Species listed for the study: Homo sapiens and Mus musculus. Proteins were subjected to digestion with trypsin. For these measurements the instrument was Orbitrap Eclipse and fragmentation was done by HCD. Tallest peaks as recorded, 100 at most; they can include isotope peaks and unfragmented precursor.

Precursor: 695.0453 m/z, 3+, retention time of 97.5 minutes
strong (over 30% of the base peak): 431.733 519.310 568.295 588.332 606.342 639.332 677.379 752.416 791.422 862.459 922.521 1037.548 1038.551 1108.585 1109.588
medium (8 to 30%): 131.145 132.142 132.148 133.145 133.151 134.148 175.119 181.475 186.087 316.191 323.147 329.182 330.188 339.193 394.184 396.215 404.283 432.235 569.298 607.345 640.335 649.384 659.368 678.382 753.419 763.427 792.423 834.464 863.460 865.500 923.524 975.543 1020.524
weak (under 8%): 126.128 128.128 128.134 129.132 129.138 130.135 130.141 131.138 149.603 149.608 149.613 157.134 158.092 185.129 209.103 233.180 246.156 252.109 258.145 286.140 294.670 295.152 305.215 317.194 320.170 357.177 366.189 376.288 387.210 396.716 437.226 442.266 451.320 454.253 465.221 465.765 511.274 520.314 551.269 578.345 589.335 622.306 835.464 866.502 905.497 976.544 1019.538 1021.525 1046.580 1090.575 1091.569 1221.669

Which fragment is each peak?
175.119 y1, 246.156 y2, 454.253 y4, 511.274 y5, 568.295 y6, 639.332 y7, 320.170 y7²⁺, 752.416 y8, 865.500 y9, 922.521 y10, 1037.548 y11, 1108.585 y12, 1221.669 y13, 404.283 b1, 519.310 b2, 606.342 b3, 677.379 b4, 791.422 b5, 862.459 b6, 975.543 b7, 1046.580 b8, 158.092 y1-NH3, 437.226 y4-NH3, 551.269 y6-NH3, 622.306 y7-NH3, 905.497 y10-NH3, 1020.524 y11-NH3, 588.332 b3-H2O, 659.368 b4-H2O, 376.288 a1, 578.345 a3, 649.384 a4, 763.427 a5, 834.464 a6, 157.134 internal-AL-CO, 185.129 internal-AL, 186.087 internal-AN, 209.103 internal-HA, 252.109 internal-GGH, 286.140 internal-N[+0.9840]GL, 323.147 internal-AGGH, 357.177 internal-LAN[+0.9840]G, 305.215 cleaved tag, 126.128 reporter ion, 128.128 reporter ion, 128.134 reporter ion, 129.132 reporter ion, 129.138 reporter ion, 130.135 reporter ion, 130.141 reporter ion, 131.138 reporter ion, 131.145 reporter ion, 132.142 reporter ion, 132.148 reporter ion, 133.145 reporter ion, 133.151 reporter ion, 134.148 reporter ion, 520.314 b2 M+1, 569.298 y6 M+1, 589.335 b3-H2O M+1, 607.345 b3 M+1, 640.335 y7 M+1, 678.382 b4 M+1, 753.419 y8 M+1, 792.423 b5 M+1, 835.464 a6 M+1, 863.460 b6 M+1, 866.502 y9 M+1, 923.524 y10 M+1, 976.544 b7 M+1, 1021.525 y11-NH3 M+1, 1038.551 y11 M+1, 1109.588 y12 M+1

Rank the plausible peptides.
[+304.2071]-VDSANALAN[+0.9840]GLIAGGHAAR, 99%

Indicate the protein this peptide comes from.
Spectrin beta chain, non-erythrocytic 2 (SPTBN2, O15020, Homo sapiens), residues 1751 to 1769 (shared; other genes: 1).